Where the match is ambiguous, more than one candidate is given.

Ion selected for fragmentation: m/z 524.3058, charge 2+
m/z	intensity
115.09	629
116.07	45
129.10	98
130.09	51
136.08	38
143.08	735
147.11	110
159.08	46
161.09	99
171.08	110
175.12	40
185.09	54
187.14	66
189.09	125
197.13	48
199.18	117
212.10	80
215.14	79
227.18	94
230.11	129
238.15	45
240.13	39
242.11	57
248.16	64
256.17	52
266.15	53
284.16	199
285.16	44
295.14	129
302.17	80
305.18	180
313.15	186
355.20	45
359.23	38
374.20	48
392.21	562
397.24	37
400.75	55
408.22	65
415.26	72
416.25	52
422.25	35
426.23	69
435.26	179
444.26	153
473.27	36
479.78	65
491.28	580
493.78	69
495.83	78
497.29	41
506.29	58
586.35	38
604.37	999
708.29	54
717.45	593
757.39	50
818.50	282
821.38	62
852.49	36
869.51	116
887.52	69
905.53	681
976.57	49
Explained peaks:
* 147.11 = y_1
* 248.16 = y_2
* 305.18 = y_3
* 392.21 = y_4
* 491.28 = y_5
* 604.37 = y_6
* 717.45 = y_7
* 359.23 = y_7^2+
* 818.50 = y_8
* 905.53 = y_9
* 976.57 = y_10
* 143.08 = b_2
* 230.11 = b_3
* 129.10 = y_1-H2O
* 130.09 = y_1-NH3
* 374.20 = y_4-H2O
* 473.27 = y_5-H2O
* 586.35 = y_6-H2O
* 400.75 = y_8-H2O^2+
* 887.52 = y_9-H2O
* 444.26 = y_9-H2O^2+
* 479.78 = y_10-H2O^2+
* 212.10 = b_3-H2O
* 313.15 = b_4-H2O
* 426.23 = b_5-H2O
* 115.09 = a_2
* 159.08 = internal AS
* 161.09 = internal ST-CO
* 171.08 = internal ST-H2O
* 187.14 = internal TL-CO
* 189.09 = internal ST
* 197.13 = internal TL-H2O
* 199.18 = internal LL-CO
* 215.14 = internal TL
* 227.18 = internal LL
* 284.16 = internal STL-H2O
* 302.17 = internal STL
* 415.26 = internal STLL
Match: AASTLLVSGTK
Estimated confidence: 0.99
Share of listed intensity explained: 83% | Backbone bonds with an ion: 10 of 10 | From protein: Protein FAN (NSMAF, Q92636) | Protein's organism: Homo sapiens | Residues the ladder does not order: none

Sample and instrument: The sample derives from Homo sapiens. These are HCD spectra.